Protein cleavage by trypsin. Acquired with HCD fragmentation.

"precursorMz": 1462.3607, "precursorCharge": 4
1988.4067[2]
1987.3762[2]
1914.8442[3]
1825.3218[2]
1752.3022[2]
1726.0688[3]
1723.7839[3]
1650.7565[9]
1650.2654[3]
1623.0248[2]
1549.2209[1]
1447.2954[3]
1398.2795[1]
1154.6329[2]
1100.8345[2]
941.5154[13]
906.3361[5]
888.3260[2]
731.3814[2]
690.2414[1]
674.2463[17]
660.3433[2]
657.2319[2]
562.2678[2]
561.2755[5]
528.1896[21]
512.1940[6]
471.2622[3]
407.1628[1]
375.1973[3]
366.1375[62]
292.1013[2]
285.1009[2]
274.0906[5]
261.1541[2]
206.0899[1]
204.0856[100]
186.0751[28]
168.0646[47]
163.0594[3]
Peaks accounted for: nothing assigned
Best candidate: no confident match
Observed mass: 5845.414 Da